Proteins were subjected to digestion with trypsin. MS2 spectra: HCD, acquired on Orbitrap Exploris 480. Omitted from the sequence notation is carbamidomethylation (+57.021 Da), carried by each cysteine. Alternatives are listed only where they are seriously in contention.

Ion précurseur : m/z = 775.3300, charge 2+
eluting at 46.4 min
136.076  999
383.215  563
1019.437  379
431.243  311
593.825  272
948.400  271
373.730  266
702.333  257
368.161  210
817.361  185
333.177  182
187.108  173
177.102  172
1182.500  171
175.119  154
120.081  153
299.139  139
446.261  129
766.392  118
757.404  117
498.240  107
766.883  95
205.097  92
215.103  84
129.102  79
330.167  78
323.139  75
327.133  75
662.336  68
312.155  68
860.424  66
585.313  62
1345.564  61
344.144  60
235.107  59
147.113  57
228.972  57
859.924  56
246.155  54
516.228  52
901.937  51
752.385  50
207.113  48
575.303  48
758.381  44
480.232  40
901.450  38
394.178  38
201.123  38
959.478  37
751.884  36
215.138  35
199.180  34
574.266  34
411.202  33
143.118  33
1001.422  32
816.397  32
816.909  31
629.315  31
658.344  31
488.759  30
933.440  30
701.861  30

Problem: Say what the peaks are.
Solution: immonium F (120.081) | immonium Y (136.076) | y1 (175.119) | a2 (177.102) | b2 (205.097) | int YA-CO (207.113) | int YA (235.107) | y2 (246.155) | int YY-CO (299.139) | int YY (327.133) | b3 (368.161) | y3 (383.215) | y4-H2O (480.232) | y4 (498.240) | y6 (702.333) | y7 (817.361) | y8 (948.400) | y9-H2O (1001.422) | y9 (1019.437) | y10 (1182.500) | y11 (1345.564)

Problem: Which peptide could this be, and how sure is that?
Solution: GFYYAMDGFN[Deamidated]HAR - confident

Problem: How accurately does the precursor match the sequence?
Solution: Computed m/z 775.3301, giving -0.1 ppm error.

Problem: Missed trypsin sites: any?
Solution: There are none.

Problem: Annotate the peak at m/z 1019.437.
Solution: The peak at m/z 1019.437 is the ion y9, which here means the last 9 residues (AMDGFNHAR), charge 1+.